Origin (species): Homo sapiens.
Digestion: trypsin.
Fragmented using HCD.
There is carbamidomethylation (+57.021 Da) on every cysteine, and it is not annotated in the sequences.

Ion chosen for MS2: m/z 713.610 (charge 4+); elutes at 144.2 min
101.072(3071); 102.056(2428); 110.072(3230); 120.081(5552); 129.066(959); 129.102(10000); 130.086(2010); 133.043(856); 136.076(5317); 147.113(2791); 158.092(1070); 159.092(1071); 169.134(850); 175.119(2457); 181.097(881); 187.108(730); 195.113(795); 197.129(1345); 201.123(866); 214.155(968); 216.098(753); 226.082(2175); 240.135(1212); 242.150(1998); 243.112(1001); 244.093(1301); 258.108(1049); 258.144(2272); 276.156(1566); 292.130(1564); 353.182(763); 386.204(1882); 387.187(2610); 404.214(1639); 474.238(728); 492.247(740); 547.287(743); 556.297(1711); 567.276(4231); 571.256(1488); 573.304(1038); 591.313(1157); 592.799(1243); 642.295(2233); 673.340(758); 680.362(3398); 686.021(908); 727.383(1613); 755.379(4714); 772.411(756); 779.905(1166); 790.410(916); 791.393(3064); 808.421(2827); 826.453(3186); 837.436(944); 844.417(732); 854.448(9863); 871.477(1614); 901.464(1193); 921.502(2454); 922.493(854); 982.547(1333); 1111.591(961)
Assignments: 147.113 = y1 +K; 276.156 = y2 +E; 404.214 = y3 +Q; 567.276 = y4 +Y; 680.362 = y5 +L; 808.421 = y6 +Q; 921.502 = y7 +L; 571.256 = b5; 642.295 = b6 +A; 755.379 = b7 +L; 854.448 = b8 +V; 982.547 = b9 +K; 1111.591 = b10 +E; 556.297 = b10++; 673.340 = b12++ +FS; 779.905 = b14++ +VN; 844.417 = b15++ +E; 129.102 = y1-H2O; 130.086 = y1-NH3; 258.144 = y2-H2O; 386.204 = y3-H2O; 387.187 = y3-NH3; 790.410 = y6-H2O; 791.393 = y6-NH3; 547.287 = b10-H2O++; 158.092 = a2; 727.383 = a7; 826.453 = a8; 187.108 = int(SV); 214.155 = int(QL-CO); 216.098 = int(NE-CO); 226.082 = int(NE-H2O); 242.150 = int(QL); 244.093 = int(NE); 258.108 = int(QE); 292.130 = int(YQ); 492.247 = int(KEFS); 101.072 = imm(Q); 102.056 = imm(E); 120.081 = imm(F); 136.076 = imm(Y)
Match: NANRDALVKEFSVNEN[+0.9840]QLQLYQEK
Est. probability: 0.60
Alternative assignments: NANRDALVKEFSVNENQ[+0.9840]LQLYQEK, 0.30
Neutral mass: 2850.411 Da